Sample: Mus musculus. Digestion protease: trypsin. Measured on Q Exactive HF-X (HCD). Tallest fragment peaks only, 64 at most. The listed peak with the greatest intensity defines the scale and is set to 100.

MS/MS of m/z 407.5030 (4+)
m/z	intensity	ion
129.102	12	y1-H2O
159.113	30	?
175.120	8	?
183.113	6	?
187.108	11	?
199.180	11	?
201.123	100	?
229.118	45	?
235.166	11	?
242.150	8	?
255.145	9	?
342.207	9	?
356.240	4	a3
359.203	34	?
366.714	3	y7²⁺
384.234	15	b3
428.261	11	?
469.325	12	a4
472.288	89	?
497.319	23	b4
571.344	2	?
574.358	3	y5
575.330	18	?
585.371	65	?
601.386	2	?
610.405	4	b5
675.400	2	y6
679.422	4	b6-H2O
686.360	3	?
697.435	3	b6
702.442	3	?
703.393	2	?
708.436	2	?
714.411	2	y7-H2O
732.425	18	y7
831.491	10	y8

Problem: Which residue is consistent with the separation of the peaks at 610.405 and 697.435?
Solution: That is a gap of 87.030, so it matches serine (S) (residue mass 87.032).

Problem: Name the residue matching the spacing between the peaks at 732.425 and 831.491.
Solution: It works out to 99.066, which fits valine (V) (residue mass 99.068).

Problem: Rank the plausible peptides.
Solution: LRNILSVVGTDALKK
Estimated confidence: 0.99
Alternatives: nothing close

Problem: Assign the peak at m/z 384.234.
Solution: The peak at m/z 384.234 is the ion b3, which here means the first 3 residues (LRN), charge 1+.